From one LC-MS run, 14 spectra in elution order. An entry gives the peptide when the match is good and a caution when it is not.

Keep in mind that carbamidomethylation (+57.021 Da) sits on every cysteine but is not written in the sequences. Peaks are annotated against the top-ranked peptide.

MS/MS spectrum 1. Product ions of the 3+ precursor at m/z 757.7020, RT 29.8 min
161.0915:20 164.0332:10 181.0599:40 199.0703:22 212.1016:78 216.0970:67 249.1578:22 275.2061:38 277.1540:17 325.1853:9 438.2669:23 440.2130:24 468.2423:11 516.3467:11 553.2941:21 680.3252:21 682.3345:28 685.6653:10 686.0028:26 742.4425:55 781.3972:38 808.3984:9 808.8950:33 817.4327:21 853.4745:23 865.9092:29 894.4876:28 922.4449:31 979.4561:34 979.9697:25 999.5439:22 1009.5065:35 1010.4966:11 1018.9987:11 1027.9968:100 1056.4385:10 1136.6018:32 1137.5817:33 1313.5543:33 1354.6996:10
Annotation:
m/z 275.21: y2 +KK
m/z 516.35: y4 +LQ
m/z 742.44: y6 +PE
m/z 999.54: y8 +EQ
m/z 1136.60: y9 +H
m/z 1354.70: y11 +AF
m/z 808.40: y13^2+ +TC
m/z 865.91: y14^2+ +D
m/z 922.44: y15^2+ +L
m/z 1028.00: y17^2+ +PN
m/z 685.67: y17^3+
m/z 216.10: b2 +SQ
m/z 853.47: y7-NH3
m/z 1019.00: y17-H2O^2+
m/z 199.07: b2-NH3
m/z 212.10: PN internal
m/z 325.19: PNL internal
m/z 440.21: PNLD internal
m/z 468.24: QPEL internal
m/z 686.00: y17^3+ M+1
m/z 808.90: y13^2+ M+1
Proposed peptide: SQPNLDTCAFHEQPELQKK selected as M+1 [0.90]
Formula: C97H152N28O33S; Calculated monoisotopic mass: 2269.0797 Da; Intensity explained: 58%; Backbone bonds with an ion: 10 of 18

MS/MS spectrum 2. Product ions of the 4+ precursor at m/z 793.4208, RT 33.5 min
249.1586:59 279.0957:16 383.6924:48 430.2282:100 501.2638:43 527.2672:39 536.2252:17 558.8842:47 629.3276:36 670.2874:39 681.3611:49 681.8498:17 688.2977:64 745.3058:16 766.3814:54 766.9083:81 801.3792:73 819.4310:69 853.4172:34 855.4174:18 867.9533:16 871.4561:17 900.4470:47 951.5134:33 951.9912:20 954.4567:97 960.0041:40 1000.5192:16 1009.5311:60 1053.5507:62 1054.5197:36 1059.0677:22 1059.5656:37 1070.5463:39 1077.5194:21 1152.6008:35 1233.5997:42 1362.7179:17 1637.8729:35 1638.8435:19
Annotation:
m/z 430.23: y4
m/z 501.26: y5 +A
m/z 629.33: y6 +Q
m/z 766.38: y7 +H
m/z 383.69: y7^2+
m/z 853.42: y8 +S
m/z 954.46: y9 +T
m/z 1053.55: y10 +V
m/z 527.27: y10^2+
m/z 1152.60: y11 +V
m/z 766.91: y15^2+
m/z 1637.87: b13
m/z 819.43: b13^2+
m/z 867.95: b14^2+ +P
m/z 960.00: b16^2+ +PS
m/z 1009.53: b17^2+ +V
m/z 1059.07: b18^2+ +V
m/z 1000.52: b17-H2O^2+
m/z 249.16: a2
m/z 1059.57: b18^2+ M+1
Proposed peptide: YLKYSKNILDRQDPPSVVVTSHQAPGEK selected as M+1 [0.90]
Formula: C141H225N39O44; Calculated monoisotopic mass: 3168.6568 Da; Intensity explained: 60%; Backbone bonds with an ion: 11 of 27; Protein: Zinc-alpha-2-glycoprotein (AZGP1, P25311)

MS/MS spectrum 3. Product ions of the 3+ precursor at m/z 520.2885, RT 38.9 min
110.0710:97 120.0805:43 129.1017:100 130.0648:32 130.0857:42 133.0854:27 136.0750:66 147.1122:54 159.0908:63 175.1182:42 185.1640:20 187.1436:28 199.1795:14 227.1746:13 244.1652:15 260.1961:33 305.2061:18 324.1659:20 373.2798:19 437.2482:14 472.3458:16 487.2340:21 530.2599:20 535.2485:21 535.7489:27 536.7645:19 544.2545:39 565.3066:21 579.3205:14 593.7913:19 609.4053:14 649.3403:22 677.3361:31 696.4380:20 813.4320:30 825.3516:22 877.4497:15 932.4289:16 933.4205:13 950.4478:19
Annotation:
m/z 147.11: y1 +K
m/z 260.20: y2 +L
m/z 373.28: y3 +I
m/z 187.14: y3^2+
m/z 472.35: y4 +V
m/z 609.41: y5 +H
m/z 305.21: y5^2+
m/z 696.44: y6 +S
m/z 677.34: b6
m/z 950.45: b8 +WS
m/z 544.25: b9^2+ +H
m/z 593.79: b10^2+ +V
m/z 129.10: y1-H2O
m/z 130.09: y1-NH3
m/z 932.43: b8-H2O
m/z 933.42: b8-NH3
m/z 535.25: b9-H2O^2+
m/z 535.75: b9-NH3^2+
m/z 649.34: a6
m/z 199.18: IL-CO internal
m/z 227.17: IL internal
m/z 324.17: SHV internal
m/z 437.25: SHVI internal
m/z 110.07: imm H
m/z 136.08: imm Y
m/z 159.09: imm W
Proposed peptide: NSGRYVWSHVILK [0.99]
Formula: C72H111N21O18; Calculated monoisotopic mass: 1557.8416 Da; Precursor error: +1.3 ppm; Intensity explained: 71%; Backbone bonds with an ion: 7 of 12; Protein: CXADR-like membrane protein (CLMP, Q9H6B4)

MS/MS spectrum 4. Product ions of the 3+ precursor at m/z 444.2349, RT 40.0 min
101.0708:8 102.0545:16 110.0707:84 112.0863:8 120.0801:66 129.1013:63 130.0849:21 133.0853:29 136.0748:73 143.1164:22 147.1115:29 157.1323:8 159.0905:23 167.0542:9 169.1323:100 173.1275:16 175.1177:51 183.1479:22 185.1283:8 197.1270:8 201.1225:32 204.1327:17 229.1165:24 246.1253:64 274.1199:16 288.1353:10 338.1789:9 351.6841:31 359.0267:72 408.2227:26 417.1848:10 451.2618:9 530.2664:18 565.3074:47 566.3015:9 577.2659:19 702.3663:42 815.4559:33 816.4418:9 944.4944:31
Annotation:
m/z 175.12: y1 +R
m/z 338.18: y2 +Y
m/z 451.26: y3 +L
m/z 565.31: y4 +N
m/z 702.37: y5 +H
m/z 351.68: y5^2+
m/z 815.46: y6 +L
m/z 408.22: y6^2+
m/z 944.49: y7 +E
m/z 288.14: b2 +[Carbamyl]-LM
m/z 129.10: a1
m/z 201.12: VE-CO internal
m/z 229.12: VE internal
m/z 102.05: imm E
m/z 110.07: imm H
m/z 112.09: imm R-NH3
m/z 136.07: imm Y
Proposed peptide: [Carbamyl]-LMVELHNLYR [0.99]
Formula: C59H95N17O16S; Calculated monoisotopic mass: 1329.6863 Da; Precursor error: -2.6 ppm; Intensity explained: 49%; Backbone bonds with an ion: 8 of 9; Protein: Peptidase inhibitor 16 (PI16, Q6UXB8)

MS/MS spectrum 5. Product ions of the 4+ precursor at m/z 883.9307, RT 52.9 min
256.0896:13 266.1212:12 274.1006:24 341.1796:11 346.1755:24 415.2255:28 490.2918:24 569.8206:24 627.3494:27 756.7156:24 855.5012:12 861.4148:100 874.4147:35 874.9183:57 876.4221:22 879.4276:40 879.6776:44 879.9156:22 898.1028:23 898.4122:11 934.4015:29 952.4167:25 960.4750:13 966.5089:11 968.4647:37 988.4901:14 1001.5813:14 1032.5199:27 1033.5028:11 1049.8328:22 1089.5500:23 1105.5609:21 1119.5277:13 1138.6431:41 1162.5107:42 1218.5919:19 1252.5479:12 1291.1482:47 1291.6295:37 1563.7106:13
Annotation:
m/z 490.29: y5
m/z 627.35: y6 +H
m/z 1001.58: y9 +FKV
m/z 1138.64: y10 +H
m/z 569.82: y10^2+
m/z 968.46: y16^2+
m/z 1032.52: y17^2+ +K
m/z 1291.15: y21^2+
m/z 274.10: b3 +EGS
m/z 952.42: b8
m/z 256.09: b3-H2O
m/z 934.40: b8-H2O
m/z 879.43: p-H2O^4+
m/z 879.68: p-NH3^4+
Proposed peptide: EGSIWNHQPCFLKDWEMHVHFKVHGTGKK [0.90]
Formula: C161H234N46O41S2; Calculated monoisotopic mass: 3531.7081 Da; Precursor error: -4.1 ppm; Intensity explained: 40%; Backbone bonds with an ion: 8 of 28; Protein: Vesicular integral-membrane protein VIP36 (LMAN2, Q12907)

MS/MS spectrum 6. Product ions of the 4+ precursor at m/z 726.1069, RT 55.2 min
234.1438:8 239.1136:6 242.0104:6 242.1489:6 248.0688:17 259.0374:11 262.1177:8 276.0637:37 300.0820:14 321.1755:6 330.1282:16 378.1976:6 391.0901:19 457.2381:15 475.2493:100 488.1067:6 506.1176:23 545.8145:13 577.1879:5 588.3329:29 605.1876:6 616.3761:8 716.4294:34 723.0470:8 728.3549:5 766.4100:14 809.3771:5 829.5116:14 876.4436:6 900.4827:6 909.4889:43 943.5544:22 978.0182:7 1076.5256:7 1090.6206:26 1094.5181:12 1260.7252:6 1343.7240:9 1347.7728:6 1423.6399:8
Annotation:
m/z 234.14: y2 +SK
m/z 321.18: y3 +S
m/z 378.20: y4 +G
m/z 475.25: y5 +P
m/z 588.33: y6 +L
m/z 716.43: y7 +K
m/z 829.51: y8 +I
m/z 943.55: y9 +N
m/z 1090.62: y10 +F
m/z 545.81: y10^2+
m/z 1260.73: y12 +GI
m/z 909.49: y18^2+
m/z 978.02: y19^2+ +H
m/z 766.41: y22^3+ +LQT
m/z 276.06: b2 +DC
m/z 391.09: b3 +D
m/z 506.12: b4 +D
m/z 605.19: b5 +V
m/z 457.24: y5-H2O
m/z 900.48: y18-H2O^2+
m/z 488.11: b4-H2O
m/z 248.07: a2
m/z 577.19: a5
m/z 239.11: TH internal
m/z 242.15: LQ internal
m/z 262.12: FN internal
m/z 330.13: DDV internal
Proposed peptide: DCDDVLQTHPSGTQSGIFNIKLPGSSK [0.99]
Formula: C123H197N35O44S; Calculated monoisotopic mass: 2900.3974 Da; Precursor error: +0.4 ppm; Intensity explained: 82%; Backbone bonds with an ion: 16 of 26; Protein: Fibrinogen alpha chain (FGA, P02671)

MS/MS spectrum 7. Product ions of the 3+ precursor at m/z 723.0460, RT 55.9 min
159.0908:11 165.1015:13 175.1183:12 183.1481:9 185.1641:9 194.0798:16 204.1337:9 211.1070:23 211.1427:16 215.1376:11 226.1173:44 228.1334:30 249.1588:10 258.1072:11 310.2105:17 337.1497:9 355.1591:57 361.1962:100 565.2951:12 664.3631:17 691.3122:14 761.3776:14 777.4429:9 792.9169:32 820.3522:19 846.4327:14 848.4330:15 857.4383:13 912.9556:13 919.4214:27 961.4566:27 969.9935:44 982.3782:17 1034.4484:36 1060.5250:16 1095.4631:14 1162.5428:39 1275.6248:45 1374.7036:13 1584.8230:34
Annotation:
m/z 175.12: y1 +R
m/z 361.20: y2 +W
m/z 691.31: y5 +NTD
m/z 820.35: y6 +E
m/z 919.42: y7 +V
m/z 1034.45: y8 +D
m/z 1162.54: y9 +K
m/z 1275.62: y10 +L
m/z 1374.70: y11 +V
m/z 1584.82: y13 +PL
m/z 792.92: y13^2+
m/z 857.44: y14^2+ +E
m/z 969.99: y16^2+ +PQ
m/z 228.13: b2 +VQ
m/z 848.43: y14-H2O^2+
m/z 912.96: y15-NH3^2+
m/z 211.11: b2-NH3
m/z 183.15: PL-CO internal
m/z 211.14: PL internal
m/z 226.12: QP internal
m/z 258.11: QE internal
m/z 310.21: PLV internal
m/z 337.15: PQE-H2O internal
m/z 355.16: PQE internal
m/z 565.30: PQEPL internal
m/z 664.36: PQEPLV internal
m/z 159.09: imm W
Proposed peptide: VQPQEPLVLKDVENTDWR selected as M+1 [0.90]
Formula: C96H152N26O31; Calculated monoisotopic mass: 2165.1117 Da; Intensity explained: 80%; Backbone bonds with an ion: 12 of 17; Protein: Kunitz-type protease inhibitor 1 (SPINT1, O43278)

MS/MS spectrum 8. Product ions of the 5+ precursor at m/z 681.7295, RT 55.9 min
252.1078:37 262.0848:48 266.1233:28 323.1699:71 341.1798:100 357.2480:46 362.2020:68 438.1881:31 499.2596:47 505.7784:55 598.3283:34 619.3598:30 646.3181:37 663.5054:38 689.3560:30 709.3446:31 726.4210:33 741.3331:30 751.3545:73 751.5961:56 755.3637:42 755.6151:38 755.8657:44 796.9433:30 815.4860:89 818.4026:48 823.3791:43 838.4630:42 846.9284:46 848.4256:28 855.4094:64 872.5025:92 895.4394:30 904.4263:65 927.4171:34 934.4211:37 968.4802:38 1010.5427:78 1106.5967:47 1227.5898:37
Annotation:
m/z 362.20: y4
m/z 499.26: y5 +H
m/z 598.33: y6 +V
m/z 726.42: y7 +K
m/z 1010.54: y9 +HF
m/z 505.78: y9^2+
m/z 689.36: y12^2+ +MHV
m/z 846.93: y14^2+ +WE
m/z 904.43: y15^2+ +D
m/z 968.48: y16^2+ +K
m/z 818.40: y20^3+
m/z 895.44: y15-H2O^2+
m/z 934.42: b8-H2O
m/z 438.19: WNH internal
Proposed peptide: EGSIWNHQPCFLKDWEMHVHFKVHGTGK [0.90]
Formula: C155H222N44O40S2; Calculated monoisotopic mass: 3403.6131 Da; Precursor error: -0.6 ppm; Intensity explained: 34%; Backbone bonds with an ion: 10 of 27; Protein: Vesicular integral-membrane protein VIP36 (LMAN2, Q12907)

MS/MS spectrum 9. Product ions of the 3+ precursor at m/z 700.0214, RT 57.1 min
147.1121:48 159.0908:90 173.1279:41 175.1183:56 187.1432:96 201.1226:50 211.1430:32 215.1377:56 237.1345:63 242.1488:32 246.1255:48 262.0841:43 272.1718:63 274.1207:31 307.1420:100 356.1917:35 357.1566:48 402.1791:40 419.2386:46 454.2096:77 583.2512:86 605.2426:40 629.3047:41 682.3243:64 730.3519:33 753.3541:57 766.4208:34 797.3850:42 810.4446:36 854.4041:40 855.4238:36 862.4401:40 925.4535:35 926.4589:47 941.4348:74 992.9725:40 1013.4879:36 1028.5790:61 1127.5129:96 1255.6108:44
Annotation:
m/z 147.11: y1 +K
m/z 307.14: y2 +C
m/z 454.21: y3 +F
m/z 583.25: y4 +E
m/z 682.32: y5 +V
m/z 753.35: y6 +A
m/z 854.40: y7 +T
m/z 941.43: y8 +S
m/z 1127.51: y9 +W
m/z 1255.61: y10 +K
m/z 862.44: y14^2+
m/z 992.97: y16^2+ +TC
m/z 215.14: b2 +LT
m/z 730.35: b6
m/z 797.39: y13-NH3^2+
m/z 357.16: b3-H2O
m/z 187.14: a2
m/z 242.15: LQ internal
m/z 246.13: CL-CO internal
m/z 262.08: TC internal
m/z 274.12: CL internal
m/z 356.19: LQN internal
m/z 402.18: CLQ internal
m/z 159.09: imm W
Proposed peptide: LTCLQNLKWSTAVEFCK [0.99]
Formula: C93H148N24O27S2; Calculated monoisotopic mass: 2097.0387 Da; Precursor error: +1.7 ppm; Intensity explained: 65%; Backbone bonds with an ion: 14 of 16; Protein: Complement decay-accelerating factor (CD55, P08174)

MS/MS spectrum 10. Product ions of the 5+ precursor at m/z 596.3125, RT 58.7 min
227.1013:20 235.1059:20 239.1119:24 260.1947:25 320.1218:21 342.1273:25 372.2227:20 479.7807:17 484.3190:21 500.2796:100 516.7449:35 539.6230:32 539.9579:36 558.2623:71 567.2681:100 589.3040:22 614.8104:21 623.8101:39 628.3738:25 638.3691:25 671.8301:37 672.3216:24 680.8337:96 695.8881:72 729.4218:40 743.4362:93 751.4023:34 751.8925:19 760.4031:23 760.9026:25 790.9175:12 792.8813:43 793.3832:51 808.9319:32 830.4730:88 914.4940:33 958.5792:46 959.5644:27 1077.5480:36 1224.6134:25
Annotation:
m/z 500.28: y4
m/z 628.37: y5 +K
m/z 729.42: y6 +T
m/z 830.47: y7 +T
m/z 479.78: y8^2+ +K
m/z 638.37: y11^2+ +GFI
m/z 695.89: y12^2+ +D
m/z 760.40: y13^2+ +E
m/z 808.93: y14^2+ +P
m/z 539.62: y14^3+
m/z 239.11: b2 +HT
m/z 516.74: b8^2+
m/z 567.27: b9^2+ +T
m/z 623.81: b10^2+ +I
m/z 680.83: b11^2+ +N
m/z 751.40: y13-H2O^2+
m/z 751.89: y13-NH3^2+
m/z 558.26: b9-H2O^2+
m/z 614.81: b10-H2O^2+
m/z 671.83: b11-H2O^2+
m/z 672.32: b11-NH3^2+
m/z 227.10: PE internal
m/z 320.12: DGF internal
m/z 342.13: PED internal
m/z 539.96: y14^3+ M+1
m/z 760.90: y13^2+ M+1
Proposed peptide: HTDLDRFFTINPEDGFIKTTKPLDR selected as M+1 [0.90]
Formula: C134H206N36O41; Calculated monoisotopic mass: 2975.5141 Da; Intensity explained: 69%; Backbone bonds with an ion: 13 of 24; Protein: Cadherin-11 (CDH11, P55287)

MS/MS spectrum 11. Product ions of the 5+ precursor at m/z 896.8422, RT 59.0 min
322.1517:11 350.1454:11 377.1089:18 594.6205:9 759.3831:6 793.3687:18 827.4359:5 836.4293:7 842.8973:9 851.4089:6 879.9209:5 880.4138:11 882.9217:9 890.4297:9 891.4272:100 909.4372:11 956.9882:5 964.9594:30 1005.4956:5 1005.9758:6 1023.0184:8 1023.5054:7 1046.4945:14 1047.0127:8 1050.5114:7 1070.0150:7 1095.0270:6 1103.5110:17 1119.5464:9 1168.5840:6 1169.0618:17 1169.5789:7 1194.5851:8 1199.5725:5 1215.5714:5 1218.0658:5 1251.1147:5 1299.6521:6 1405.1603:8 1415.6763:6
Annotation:
m/z 793.37: y13^2+
m/z 842.90: y14^2+ +V
m/z 891.43: y15^2+ +P
m/z 594.62: y15^3+
m/z 964.96: y16^2+ +F
m/z 1046.49: y17^2+ +Y
m/z 1103.51: y18^2+ +N
m/z 1218.07: y20^2+ +TQ
m/z 377.11: b3 +SCE
m/z 1215.57: b11
m/z 1415.68: b13 +SL
m/z 1023.02: b18^2+
m/z 1194.59: b21^2+ +TQN
m/z 882.92: y15-NH3^2+
Proposed peptide: SCEVPTRLNSASLKQPYITQNYFPVGTVVEYECRPGYR selected as M+1 [0.90]
Formula: C198H304N54O61S2; Calculated monoisotopic mass: 4478.1787 Da; Intensity explained: 57%; Backbone bonds with an ion: 10 of 37; Protein: Complement decay-accelerating factor (CD55, P08174)

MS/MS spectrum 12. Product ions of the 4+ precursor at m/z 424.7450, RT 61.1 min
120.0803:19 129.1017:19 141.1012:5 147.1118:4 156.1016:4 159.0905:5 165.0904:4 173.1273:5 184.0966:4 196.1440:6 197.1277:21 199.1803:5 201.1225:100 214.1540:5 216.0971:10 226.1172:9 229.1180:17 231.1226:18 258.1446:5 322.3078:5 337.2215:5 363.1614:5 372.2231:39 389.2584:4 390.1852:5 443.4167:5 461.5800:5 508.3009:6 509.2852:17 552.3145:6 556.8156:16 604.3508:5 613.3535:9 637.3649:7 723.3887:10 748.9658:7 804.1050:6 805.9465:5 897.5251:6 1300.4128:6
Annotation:
m/z 147.11: y1 +K
m/z 372.22: y3 +PQ
m/z 509.29: y4 +H
m/z 897.53: y7 +FLK
m/z 556.82: y9^2+ +SQ
m/z 613.35: y10^2+ +L
m/z 229.12: b2 +DL
m/z 129.10: y1-H2O
m/z 258.14: y2-NH3
m/z 604.35: y10-H2O^2+
m/z 201.12: a2
m/z 216.10: SQ internal
m/z 226.12: PQ internal
m/z 120.08: imm F
Proposed peptide: DLQLLSQFLKHPQK selected as M+1 [0.90]
Formula: C78H127N21O21; Calculated monoisotopic mass: 1693.9515 Da; Intensity explained: 62%; Backbone bonds with an ion: 7 of 13; Protein: Adhesion G-protein coupled receptor G1 (ADGRG1, Q9Y653)

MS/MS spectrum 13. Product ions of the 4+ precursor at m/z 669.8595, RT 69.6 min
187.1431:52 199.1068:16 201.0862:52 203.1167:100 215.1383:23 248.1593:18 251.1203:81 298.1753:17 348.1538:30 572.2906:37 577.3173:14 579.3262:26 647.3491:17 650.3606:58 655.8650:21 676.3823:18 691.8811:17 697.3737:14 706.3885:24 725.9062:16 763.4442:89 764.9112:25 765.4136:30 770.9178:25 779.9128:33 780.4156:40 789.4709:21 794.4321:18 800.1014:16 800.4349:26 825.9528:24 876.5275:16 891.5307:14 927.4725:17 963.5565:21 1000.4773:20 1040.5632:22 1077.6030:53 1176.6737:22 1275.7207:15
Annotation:
m/z 579.33: y4
m/z 650.36: y5 +A
m/z 763.44: y6 +L
m/z 876.53: y7 +I
m/z 963.56: y8 +S
m/z 1077.60: y9 +N
m/z 1176.67: y10 +V
m/z 1275.72: y11 +V
m/z 891.53: y15^2+
m/z 800.10: y21^3+
m/z 1040.56: b19-H2O^2+
m/z 251.12: a2
m/z 800.43: y21^3+ M+1
Proposed peptide: FMEDTAAEKLHKVVNSILAFREK [0.90]
Formula: C120H194N32O35S; Calculated monoisotopic mass: 2675.4105 Da; Precursor error: -0.6 ppm; Intensity explained: 38%; Backbone bonds with an ion: 10 of 22; Protein: Aminoacylase-1 (ACY1, Q03154)

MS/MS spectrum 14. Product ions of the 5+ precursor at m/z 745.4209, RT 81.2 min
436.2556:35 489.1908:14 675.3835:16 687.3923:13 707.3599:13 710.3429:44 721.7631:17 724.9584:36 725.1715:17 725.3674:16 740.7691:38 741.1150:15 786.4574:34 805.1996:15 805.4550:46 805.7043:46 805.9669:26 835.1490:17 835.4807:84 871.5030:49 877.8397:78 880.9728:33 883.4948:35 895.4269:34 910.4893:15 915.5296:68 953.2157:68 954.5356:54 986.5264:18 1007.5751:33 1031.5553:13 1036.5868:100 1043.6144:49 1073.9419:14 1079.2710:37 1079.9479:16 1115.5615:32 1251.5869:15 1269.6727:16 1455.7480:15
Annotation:
m/z 835.15: y21^3+
m/z 877.84: y22^3+ +Q
m/z 915.53: y23^3+ +L
m/z 953.22: y24^3+ +L
m/z 1007.58: y25^3+ +Y
m/z 1036.59: y26^3+ +S
m/z 1079.27: y27^3+ +Q
m/z 835.48: y21^3+ M+1
Proposed peptide: TQSGLQSYLLQFHGLVRLVHQERTLAFPLTIR selected as M+1 [0.60]
Probable second peptide in the scan: VNYEVATWDSIATALSLNHK (3+, m/z 744.72): y8 883.49, y9 954.54, y12 1269.67, y13 1455.75

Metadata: Material from Homo sapiens was analysed. The enzyme used for digestion was trypsin. Fragmentation was done with HCD.